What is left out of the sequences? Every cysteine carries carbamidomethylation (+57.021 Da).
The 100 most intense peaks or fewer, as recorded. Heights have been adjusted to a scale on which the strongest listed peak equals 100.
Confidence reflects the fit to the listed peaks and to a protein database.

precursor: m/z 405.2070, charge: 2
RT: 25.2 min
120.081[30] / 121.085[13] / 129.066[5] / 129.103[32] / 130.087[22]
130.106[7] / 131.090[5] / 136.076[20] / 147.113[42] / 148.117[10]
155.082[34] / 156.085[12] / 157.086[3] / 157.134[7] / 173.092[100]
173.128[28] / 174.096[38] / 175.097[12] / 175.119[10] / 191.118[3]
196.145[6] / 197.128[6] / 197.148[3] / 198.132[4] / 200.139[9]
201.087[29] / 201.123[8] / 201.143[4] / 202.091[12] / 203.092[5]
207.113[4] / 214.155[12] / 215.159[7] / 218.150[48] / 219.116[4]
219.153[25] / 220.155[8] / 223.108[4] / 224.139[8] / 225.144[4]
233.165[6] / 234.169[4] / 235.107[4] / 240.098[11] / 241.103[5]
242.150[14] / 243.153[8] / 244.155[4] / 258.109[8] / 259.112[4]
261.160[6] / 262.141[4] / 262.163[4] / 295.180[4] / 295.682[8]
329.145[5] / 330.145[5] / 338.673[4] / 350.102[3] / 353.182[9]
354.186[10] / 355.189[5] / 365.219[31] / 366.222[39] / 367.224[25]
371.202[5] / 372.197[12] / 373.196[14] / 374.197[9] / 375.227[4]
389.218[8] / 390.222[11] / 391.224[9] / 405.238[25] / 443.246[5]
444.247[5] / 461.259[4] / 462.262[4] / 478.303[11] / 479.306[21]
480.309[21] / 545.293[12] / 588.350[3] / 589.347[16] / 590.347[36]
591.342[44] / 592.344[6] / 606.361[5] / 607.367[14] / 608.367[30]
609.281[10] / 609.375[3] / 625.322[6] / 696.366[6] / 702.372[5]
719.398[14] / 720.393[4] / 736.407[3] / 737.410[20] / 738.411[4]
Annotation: 129.103 y1-H2O, 130.087 y1-NH3, 130.106 y1-H2O M+1, 131.090 y1-NH3 M+1, 147.113 y1, 148.117 y1 M+1, 173.128 a2, 201.123 b2, 353.182 y6-NH3++, 545.293 y5-CH4SO, 609.281 y5
Sequence: SLSDM(ox)LK
ID confidence: 90%
Other candidates: none close
Modifications: oxidation on M5 | Molecular formula: C33H60N8O13S | Precursor error: -0.8 ppm | Matched intensity: 14% | Bond coverage: 2 of 6 | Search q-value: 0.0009 | Neutral mass: 808.399 Da
Likely also present: AEQLFAK/2 at m/z 403.72, with 201.087 b2, 218.150 y2, 329.145 b3, 365.219 y3, 478.303 y4, 606.361 y5

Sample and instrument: The material is from Moorella thermoacetica ATCC 39073. Recorded for this sample: strain: ATCC 39073. Protease for the digest: trypsin. The peptide ions were fragmented by HCD; the mass spectrometer was Orbitrap Fusion Lumos.